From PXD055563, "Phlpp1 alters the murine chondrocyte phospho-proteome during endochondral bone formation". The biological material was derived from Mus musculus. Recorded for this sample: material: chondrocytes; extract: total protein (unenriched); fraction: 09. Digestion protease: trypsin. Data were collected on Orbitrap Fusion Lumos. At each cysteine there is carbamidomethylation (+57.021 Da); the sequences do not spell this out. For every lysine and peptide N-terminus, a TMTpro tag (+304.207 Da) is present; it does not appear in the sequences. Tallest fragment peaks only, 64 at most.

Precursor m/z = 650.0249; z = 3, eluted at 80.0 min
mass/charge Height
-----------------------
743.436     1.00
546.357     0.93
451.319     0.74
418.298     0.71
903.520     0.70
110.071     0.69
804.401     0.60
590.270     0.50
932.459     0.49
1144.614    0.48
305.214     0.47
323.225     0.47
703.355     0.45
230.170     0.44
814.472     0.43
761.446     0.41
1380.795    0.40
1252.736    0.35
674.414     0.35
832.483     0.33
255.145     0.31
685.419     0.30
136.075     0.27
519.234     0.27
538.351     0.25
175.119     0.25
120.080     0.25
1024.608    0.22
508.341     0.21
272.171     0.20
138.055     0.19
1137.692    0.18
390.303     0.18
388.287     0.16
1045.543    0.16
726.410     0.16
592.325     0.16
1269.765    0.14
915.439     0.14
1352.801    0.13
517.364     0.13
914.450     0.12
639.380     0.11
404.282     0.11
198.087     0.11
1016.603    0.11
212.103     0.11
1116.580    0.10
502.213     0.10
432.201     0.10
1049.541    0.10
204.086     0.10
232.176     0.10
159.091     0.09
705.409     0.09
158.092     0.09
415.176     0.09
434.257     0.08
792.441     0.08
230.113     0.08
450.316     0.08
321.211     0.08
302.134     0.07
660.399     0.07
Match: LQQSAALQTLASCPR
ID confidence: secure, 99%
Modifications: only the fixed ones; Elemental formula: C76[13C]7H143N23[15N]2O26S; Precursor mass error: -0.2 ppm; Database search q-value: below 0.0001; Source protein: Geranylgeranyl transferase type-2 subunit alpha (Rabggta, Q9JHK4); Protein's organism: Mus musculus; Precursor neutral mass: 1947.053 Da; Residues whose order the peaks leave open: none
Fragment assignments: 158.09 y1-NH3+; 175.12 y1+; 212.10 int QT-H2O; 230.11 int QT; 255.15 y2-NH3+; 272.17 y2+; 305.21 tag ion; 390.30 a1+; 415.18 y3-NH3+; 418.30 b1+; 432.20 y3+; 519.23 y4+; 546.36 b2+; 590.27 y5+; 674.41 b3+; 703.36 y6+; 743.44 b4-H2O+; 761.45 b4+; 804.40 y7+; 814.47 b5-H2O+; 832.48 b5+; 903.52 b6+; 914.45 y8-H2O+; 915.44 y8-NH3+; 932.46 y8+; 1016.60 b7+; 1045.54 y9+; 1116.58 y10+